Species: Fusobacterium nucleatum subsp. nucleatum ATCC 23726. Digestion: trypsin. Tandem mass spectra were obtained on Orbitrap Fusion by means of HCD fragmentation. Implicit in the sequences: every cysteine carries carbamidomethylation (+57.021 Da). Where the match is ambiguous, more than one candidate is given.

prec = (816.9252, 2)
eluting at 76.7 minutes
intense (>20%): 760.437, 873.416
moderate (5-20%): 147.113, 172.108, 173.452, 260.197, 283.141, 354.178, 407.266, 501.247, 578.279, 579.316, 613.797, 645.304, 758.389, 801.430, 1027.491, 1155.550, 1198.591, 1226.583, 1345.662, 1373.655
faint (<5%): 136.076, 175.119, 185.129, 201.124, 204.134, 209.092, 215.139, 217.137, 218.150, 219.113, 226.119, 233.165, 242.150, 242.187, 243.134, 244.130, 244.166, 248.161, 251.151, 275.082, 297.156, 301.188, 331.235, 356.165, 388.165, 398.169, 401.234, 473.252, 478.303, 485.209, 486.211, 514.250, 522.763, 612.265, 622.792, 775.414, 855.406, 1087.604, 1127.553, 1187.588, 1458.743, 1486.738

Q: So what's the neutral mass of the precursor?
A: By the relation M = (m/z − 1.00728) × 2, M is 1631.836 Da.

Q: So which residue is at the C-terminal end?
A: Lysine [K].

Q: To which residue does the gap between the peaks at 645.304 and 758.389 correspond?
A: The residue matching the gap of 113.085 is leucine or isoleucine (L/I), residue mass 113.084.

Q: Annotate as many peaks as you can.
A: b7 at 873.416, y7 at 760.437, y1 at 147.113, internal-PGQ at 283.141, b5 at 645.304, b11 at 1226.583, b9 at 1027.491, y2 at 260.197, b11^2 at 613.797, b6 at 758.389, b10^2 at 578.279, b12 at 1373.655, internal-PGQA at 354.178, a11 at 1198.591, y3 at 407.266, a12 at 1345.662, internal-PGQAF at 501.247, b10 at 1155.550, a2 at 217.137, y4 at 478.303, b7-H2O at 855.406, b9^2 at 514.250, a10 at 1127.553, a13 at 1458.743, b13 at 1486.738, b3 at 401.234, internal-DPGQ at 398.169, internal-AF at 219.113, y2-H2O at 242.187

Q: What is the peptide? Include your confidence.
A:
1) MIREDIDPGQAFIK	99%

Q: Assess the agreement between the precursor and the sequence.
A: Error +1.1 ppm vs. calculated m/z 816.9243.